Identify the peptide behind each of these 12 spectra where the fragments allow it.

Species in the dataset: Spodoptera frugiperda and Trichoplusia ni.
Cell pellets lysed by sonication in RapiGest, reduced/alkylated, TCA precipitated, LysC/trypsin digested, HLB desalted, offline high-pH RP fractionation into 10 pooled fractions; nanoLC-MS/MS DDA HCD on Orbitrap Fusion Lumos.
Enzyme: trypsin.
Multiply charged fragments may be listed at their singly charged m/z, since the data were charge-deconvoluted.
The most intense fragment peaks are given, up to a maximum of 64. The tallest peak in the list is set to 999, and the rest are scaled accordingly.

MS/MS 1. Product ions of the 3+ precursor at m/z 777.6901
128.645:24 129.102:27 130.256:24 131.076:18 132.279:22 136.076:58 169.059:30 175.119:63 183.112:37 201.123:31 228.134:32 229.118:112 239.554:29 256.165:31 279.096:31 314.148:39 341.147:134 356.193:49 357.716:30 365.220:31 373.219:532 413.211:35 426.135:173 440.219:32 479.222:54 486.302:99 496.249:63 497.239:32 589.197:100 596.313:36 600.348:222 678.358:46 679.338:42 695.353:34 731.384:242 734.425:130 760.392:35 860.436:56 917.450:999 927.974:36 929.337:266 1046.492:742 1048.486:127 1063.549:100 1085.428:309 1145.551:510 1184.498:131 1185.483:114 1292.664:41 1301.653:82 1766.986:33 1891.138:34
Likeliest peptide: YDM(ox)YPAGDVGVVEGEMNIPTR selected as M+2
Certainty: 99%
Fragment matches:
| m/z | ion |
|---|---|
| 136.076 | immonium Y |
| 175.119 | y1 |
| 201.123 | int VE-CO |
| 228.134 | int NI |
| 229.118 | int VE |
| 256.165 | int VGV |
| 279.096 | b2 |
| 341.147 | int PAGD |
| 356.193 | y3-NH3 |
| 373.219 | y3 |
| 426.135 | b3 |
| 486.302 | y4 |
| 497.239 | int PAGDVG |
| 589.197 | b4 |
| 600.348 | y5 |
| 731.384 | y6 |
| 860.436 | y7 |
| 917.450 | y8 |
| 929.337 | b8 |
| 1046.492 | y9 |
| 1085.428 | b10 |
| 1145.551 | y10 |
| 1184.498 | b11 |
| 1301.653 | y12 |

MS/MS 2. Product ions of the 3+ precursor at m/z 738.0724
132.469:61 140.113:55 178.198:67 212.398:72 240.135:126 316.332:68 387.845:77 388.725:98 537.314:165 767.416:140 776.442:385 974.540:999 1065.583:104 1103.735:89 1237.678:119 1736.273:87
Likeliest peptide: RGTLPGGAGLGAGATPTPAAPPAPR selected as M+1
Certainty: 60%
Lower-ranked matches: something else (prob. 40%)
Fragment matches:
| m/z | ion |
|---|---|
| 240.135 | int PAA |
| 388.725 | y8²⁺ |
| 537.314 | y5 |
| 767.416 | b9 |
| 776.442 | y8 |
| 974.540 | y10 |
| 1065.583 | b13 |
| 1237.678 | b15 |

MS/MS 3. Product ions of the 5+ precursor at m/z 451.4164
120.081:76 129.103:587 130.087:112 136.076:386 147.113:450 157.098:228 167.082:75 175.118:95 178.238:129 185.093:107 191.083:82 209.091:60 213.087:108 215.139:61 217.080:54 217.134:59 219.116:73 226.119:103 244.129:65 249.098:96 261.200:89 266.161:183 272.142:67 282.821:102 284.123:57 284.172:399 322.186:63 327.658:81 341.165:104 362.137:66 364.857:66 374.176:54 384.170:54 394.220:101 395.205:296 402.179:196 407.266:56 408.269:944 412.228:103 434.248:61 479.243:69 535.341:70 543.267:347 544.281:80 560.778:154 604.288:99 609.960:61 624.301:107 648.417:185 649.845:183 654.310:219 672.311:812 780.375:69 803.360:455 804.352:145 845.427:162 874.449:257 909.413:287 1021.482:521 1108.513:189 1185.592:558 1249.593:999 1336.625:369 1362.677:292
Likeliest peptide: SPDKPADLHM(ox)VEIMEMQHK selected as M+1
Certainty: 95%
Fragment matches:
| m/z | ion |
|---|---|
| 129.103 | y1-H2O |
| 130.087 | y1-NH3 |
| 147.113 | y1 |
| 157.098 | a2 |
| 167.082 | b2-H2O |
| 185.093 | b2 |
| 266.161 | y2-H2O |
| 272.142 | y4²⁺ |
| 284.123 | int PAD |
| 284.172 | y2 |
| 327.658 | y5-H2O²⁺ |
| 374.176 | int EIM |
| 384.170 | int HM(ox)V |
| 394.220 | y3-H2O |
| 395.205 | y3-NH3 |
| 402.179 | y6²⁺ |
| 412.228 | y3 |
| 543.267 | y4 |
| 604.288 | b11²⁺ |
| 624.301 | int PDKPAD |
| 654.310 | y5-H2O |
| 672.311 | y5 |
| 803.360 | y6 |
| 1108.513 | b10 |
| 1336.625 | b12 |

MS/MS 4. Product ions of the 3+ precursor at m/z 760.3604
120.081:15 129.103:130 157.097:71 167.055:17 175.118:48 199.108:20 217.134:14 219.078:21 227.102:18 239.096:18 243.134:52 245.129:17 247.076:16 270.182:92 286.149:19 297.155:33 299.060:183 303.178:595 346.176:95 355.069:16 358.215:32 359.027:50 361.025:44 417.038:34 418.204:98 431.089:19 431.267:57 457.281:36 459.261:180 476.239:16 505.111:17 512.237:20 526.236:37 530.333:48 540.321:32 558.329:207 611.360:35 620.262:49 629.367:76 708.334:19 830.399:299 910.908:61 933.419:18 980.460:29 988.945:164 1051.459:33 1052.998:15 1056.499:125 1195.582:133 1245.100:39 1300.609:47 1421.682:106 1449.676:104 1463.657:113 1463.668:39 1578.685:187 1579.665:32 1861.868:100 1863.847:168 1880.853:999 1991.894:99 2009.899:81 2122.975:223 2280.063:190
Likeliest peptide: unknown

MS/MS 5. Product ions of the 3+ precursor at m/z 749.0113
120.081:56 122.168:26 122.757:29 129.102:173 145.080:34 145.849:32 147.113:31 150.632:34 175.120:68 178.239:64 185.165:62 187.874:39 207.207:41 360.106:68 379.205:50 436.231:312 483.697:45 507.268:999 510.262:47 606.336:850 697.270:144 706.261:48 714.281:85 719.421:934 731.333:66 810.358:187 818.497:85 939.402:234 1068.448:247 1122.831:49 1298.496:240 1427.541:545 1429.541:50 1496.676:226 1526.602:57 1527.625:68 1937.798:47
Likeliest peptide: DGC(cam)LNHIEEN(deam)DEVLVAGFGR
Certainty: 95%
Fragment matches:
| m/z | ion |
|---|---|
| 120.081 | immonium F |
| 175.120 | y1 |
| 360.106 | int EN(deam)D |
| 379.205 | y3 |
| 436.231 | y4 |
| 507.268 | y5 |
| 606.336 | y6 |
| 697.270 | b6 |
| 714.281 | b12²⁺ |
| 719.421 | y7 |
| 810.358 | b7 |
| 818.497 | y8 |
| 939.402 | b8 |
| 1068.448 | b9 |
| 1298.496 | b11 |
| 1427.541 | b12 |
| 1526.602 | b13 |

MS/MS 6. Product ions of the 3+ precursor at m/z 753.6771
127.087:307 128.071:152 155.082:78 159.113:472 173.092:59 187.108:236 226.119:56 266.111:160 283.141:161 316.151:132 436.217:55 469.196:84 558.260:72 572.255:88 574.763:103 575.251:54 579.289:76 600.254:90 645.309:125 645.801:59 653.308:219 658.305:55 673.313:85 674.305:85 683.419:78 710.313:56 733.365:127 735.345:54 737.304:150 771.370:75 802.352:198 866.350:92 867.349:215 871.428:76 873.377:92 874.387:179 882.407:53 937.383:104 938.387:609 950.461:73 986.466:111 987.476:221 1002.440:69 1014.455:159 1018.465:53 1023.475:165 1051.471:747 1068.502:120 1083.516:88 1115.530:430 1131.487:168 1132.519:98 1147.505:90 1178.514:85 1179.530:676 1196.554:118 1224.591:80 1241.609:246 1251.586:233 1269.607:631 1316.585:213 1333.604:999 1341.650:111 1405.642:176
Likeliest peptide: SKQEAEDVDELDQYM(ox)NSLK selected as M+1
Certainty: 70%
Lower-ranked matches: something else (prob. 30%)
Fragment matches:
| m/z | ion |
|---|---|
| 673.313 | b6 |
| 771.370 | y6 |
| 882.407 | y7-NH3 |
| 950.461 | y8-CH4SO |
| 1002.440 | b9 |
| 1014.455 | y8 |
| 1131.487 | b10 |

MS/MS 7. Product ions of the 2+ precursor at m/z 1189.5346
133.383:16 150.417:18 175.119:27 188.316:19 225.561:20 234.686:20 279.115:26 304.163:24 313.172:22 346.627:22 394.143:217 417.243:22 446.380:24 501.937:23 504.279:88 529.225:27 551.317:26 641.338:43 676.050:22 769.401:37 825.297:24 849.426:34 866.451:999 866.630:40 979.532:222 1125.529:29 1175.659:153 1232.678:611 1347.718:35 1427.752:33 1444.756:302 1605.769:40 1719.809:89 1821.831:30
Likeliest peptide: MFDYTDC(cam)PDGPVLPGAHSIER selected as M+1
Certainty: 99%
Fragment matches:
| m/z | ion |
|---|---|
| 175.119 | y1 |
| 279.115 | b2 |
| 304.163 | y2 |
| 394.143 | b3 |
| 417.243 | y3 |
| 504.279 | y4 |
| 641.338 | y5 |
| 769.401 | y7 |
| 849.426 | y8-NH3 |
| 866.451 | y8 |
| 979.532 | y9 |
| 1175.659 | y11 |
| 1232.678 | y12 |
| 1347.718 | y13 |
| 1427.752 | y14-NH3 |
| 1444.756 | y14 |
| 1719.809 | y16 |

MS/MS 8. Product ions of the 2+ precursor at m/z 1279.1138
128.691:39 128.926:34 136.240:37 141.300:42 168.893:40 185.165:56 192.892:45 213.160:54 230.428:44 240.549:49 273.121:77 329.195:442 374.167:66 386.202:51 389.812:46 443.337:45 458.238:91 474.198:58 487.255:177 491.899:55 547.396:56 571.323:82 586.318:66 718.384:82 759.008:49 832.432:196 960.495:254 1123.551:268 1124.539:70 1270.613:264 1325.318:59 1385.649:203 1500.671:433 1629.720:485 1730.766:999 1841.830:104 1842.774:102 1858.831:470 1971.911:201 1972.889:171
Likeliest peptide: LVTSGQLQTEN(deam)DFYQNFIEGPR
Certainty: 99%
Fragment matches:
| m/z | ion |
|---|---|
| 185.165 | a2 |
| 213.160 | b2 |
| 273.121 | int SGQ |
| 329.195 | y3 |
| 374.167 | int TSGQ |
| 386.202 | int SGQL |
| 458.238 | y4 |
| 571.323 | y5 |
| 586.318 | b6 |
| 718.384 | y6 |
| 832.432 | y7 |
| 960.495 | y8 |
| 1123.551 | y9 |
| 1270.613 | y10 |
| 1385.649 | y11 |
| 1500.671 | y12 |
| 1629.720 | y13 |
| 1730.766 | y14 |
| 1841.830 | y15-NH3 |
| 1858.831 | y15 |
| 1971.911 | y16 |

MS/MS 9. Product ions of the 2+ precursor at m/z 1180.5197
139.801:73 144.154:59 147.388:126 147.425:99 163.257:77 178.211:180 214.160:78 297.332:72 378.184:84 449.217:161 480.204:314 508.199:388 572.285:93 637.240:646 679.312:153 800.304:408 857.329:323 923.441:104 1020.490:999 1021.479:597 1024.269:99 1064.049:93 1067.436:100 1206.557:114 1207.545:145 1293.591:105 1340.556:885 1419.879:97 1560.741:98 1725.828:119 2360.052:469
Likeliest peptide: C(cam)LN(-nh3)HEYGPISGEPPFTEAC(cam)AK
Certainty: 70%
Lower-ranked matches: something else (prob. 30%)
Fragment matches:
| m/z | ion |
|---|---|
| 378.184 | y3 |
| 449.217 | y4 |
| 480.204 | a4 |
| 508.199 | b4 |
| 637.240 | b5 |
| 679.312 | y6 |
| 800.304 | b6 |
| 857.329 | b7 |
| 923.441 | y8 |
| 1020.490 | y9 |
| 1206.557 | y11 |
| 1293.591 | y12 |
| 1340.556 | b12 |
| 1560.741 | y15 |
| 2360.052 | p |

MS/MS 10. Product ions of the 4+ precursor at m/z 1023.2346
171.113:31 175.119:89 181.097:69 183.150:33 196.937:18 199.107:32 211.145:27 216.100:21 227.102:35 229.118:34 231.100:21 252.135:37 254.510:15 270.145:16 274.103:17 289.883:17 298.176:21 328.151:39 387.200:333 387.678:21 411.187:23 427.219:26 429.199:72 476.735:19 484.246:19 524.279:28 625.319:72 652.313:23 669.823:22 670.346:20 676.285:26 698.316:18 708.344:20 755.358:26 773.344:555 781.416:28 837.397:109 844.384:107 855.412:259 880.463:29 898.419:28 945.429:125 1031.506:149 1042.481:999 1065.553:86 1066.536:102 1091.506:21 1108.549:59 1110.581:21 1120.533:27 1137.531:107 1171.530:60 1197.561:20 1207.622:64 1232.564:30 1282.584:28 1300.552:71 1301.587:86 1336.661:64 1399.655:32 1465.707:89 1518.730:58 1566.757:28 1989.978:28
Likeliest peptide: TPETPVTEPITN(deam)GSSAPETPKEESPIVEEPTAPSSDPDR
Certainty: 55%
Lower-ranked matches: TPETPVTEPITNGSSAPETPKEESPIVEEPTAPSSDPDR selected as M+1 (prob. 35%)
A deamidated peptide is hard to tell from a heavier isotope of the unmodified one.
Fragment matches, taking the likeliest candidate:
| m/z | ion |
|---|---|
| 171.113 | a2 |
| 175.119 | y1 |
| 181.097 | b2-H2O |
| 183.150 | int PI-CO |
| 199.107 | b2 |
| 211.145 | int PI |
| 227.102 | int PE |
| 229.118 | int VE |
| 231.100 | int ET |
| 252.135 | int PTA-H2O |
| 270.145 | int PTA |
| 274.103 | int TN(deam)G |
| 298.176 | int TPV |
| 328.151 | b3 |
| 387.200 | y3 |
| 411.187 | b4-H2O |
| 427.219 | int ETPV |
| 429.199 | b4 |
| 625.319 | b6 |
| 676.285 | y6 |
| 773.344 | y7 |
| 837.397 | b8-H2O |
| 844.384 | y8 |
| 855.412 | b8 |
| 945.429 | y9 |
| 1042.481 | y10 |
| 1065.553 | b10 |
| 1171.530 | y11 |
| 1197.561 | b23²⁺ |
| 1232.564 | b24-NH3²⁺ |
| 1300.552 | y12 |
| 1399.655 | y13 |

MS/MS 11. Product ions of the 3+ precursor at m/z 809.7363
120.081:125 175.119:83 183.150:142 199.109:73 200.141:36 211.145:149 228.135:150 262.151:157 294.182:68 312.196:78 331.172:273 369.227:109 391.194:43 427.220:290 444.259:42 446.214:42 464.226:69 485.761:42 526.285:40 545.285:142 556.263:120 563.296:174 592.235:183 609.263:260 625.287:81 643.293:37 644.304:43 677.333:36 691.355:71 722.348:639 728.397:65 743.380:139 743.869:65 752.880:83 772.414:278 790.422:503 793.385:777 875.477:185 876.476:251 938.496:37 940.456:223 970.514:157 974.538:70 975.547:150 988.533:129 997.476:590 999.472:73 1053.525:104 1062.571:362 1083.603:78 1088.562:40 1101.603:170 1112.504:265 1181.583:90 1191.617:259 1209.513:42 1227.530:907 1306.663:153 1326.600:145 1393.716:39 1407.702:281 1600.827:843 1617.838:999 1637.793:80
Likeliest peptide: INPQHTVPTLVDDGFAIW(diox)ESR
Certainty: 90%
Fragment matches:
| m/z | ion |
|---|---|
| 120.081 | immonium F |
| 175.119 | y1 |
| 199.109 | int PT |
| 200.141 | a2 |
| 228.135 | b2 |
| 262.151 | y2 |
| 391.194 | y3 |
| 464.226 | int PQHT |
| 485.761 | b9-H2O²⁺ |
| 526.285 | int PTLVD |
| 563.296 | int PQHTV |
| 592.235 | y4-NH3 |
| 609.263 | y4 |
| 691.355 | b6 |
| 722.348 | y5 |
| 772.414 | b7-H2O |
| 790.422 | b7 |
| 793.385 | y6 |
| 940.456 | y7 |
| 970.514 | b9-H2O |
| 997.476 | y8 |
| 1083.603 | b10-H2O |
| 1101.603 | b10 |
| 1112.504 | y9 |
| 1209.513 | y10-H2O |
| 1227.530 | y10 |
| 1326.600 | y11 |
| 1637.793 | y14 |

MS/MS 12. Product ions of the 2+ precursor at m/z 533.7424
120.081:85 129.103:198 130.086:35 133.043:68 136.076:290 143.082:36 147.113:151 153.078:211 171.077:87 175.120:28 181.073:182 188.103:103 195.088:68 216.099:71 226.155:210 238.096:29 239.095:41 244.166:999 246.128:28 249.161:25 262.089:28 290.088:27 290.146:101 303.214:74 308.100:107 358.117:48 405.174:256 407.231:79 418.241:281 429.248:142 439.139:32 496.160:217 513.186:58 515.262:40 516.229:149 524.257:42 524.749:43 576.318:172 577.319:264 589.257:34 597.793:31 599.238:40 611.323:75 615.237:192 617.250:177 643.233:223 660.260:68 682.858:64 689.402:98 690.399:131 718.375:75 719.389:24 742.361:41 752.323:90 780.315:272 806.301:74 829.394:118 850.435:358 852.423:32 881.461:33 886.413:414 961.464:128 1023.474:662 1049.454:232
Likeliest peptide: (carb)-HGSMGFYPK
Certainty: 90%
Fragment matches:
| m/z | ion |
|---|---|
| 120.081 | immonium F |
| 129.103 | y1-H2O |
| 130.086 | y1-NH3 |
| 136.076 | immonium Y |
| 147.113 | y1 |
| 153.078 | a1 |
| 181.073 | b1 |
| 226.155 | y2-H2O |
| 238.096 | b2 |
| 244.166 | y2 |
| 407.231 | y3 |
| 513.186 | b5 |
| 611.323 | y5 |
| 660.260 | b6 |
| 742.361 | y6 |
| 829.394 | y7 |
| 886.413 | y8 |